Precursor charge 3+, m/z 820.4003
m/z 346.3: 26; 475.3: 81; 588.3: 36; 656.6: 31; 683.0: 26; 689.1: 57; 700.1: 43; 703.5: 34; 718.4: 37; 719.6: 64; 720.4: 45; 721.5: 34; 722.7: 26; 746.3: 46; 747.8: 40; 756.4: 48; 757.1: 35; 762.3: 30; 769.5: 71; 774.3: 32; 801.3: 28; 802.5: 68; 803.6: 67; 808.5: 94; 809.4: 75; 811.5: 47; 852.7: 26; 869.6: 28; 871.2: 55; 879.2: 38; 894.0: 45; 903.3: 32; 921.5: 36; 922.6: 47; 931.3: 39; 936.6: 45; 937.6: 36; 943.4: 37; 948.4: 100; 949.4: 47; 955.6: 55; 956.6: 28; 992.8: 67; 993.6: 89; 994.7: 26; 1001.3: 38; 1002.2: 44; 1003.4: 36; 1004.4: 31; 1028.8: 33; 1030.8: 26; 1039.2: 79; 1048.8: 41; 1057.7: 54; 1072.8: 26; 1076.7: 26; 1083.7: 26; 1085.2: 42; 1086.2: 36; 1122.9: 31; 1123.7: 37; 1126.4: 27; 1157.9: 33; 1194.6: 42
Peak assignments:
- y_3+, 346.3
- y_4+, 475.3
- y_5+, 588.3
- b_14++, 700.1
- y_13++, 703.5
- y_6+, 719.6
- b_15++, 756.4
- b_17++, 871.2
- b_18++, 936.6
- y_8+, 948.4
- y_8+ M+1, 949.4
- y_19++, 1039.2
- b_20++, 1057.7
Top candidate: GVIIANTQQEASDAINDMLEGNR
Confidence: 90%
Runners-up: none
Mods: none; Calculated monoisotopic mass: 2458.1758 Da; Explained intensity: 25%; Neutral mass: 2458.179 Da

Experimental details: Species in the dataset: Bathymodiolus thermophilus and Bathymodiolus azoricus. Conditions of this sample: material: gill tissue. Digestion of the proteins employed trypsin. Fragments were measured at unit resolution, so match them within 0.5 m/z.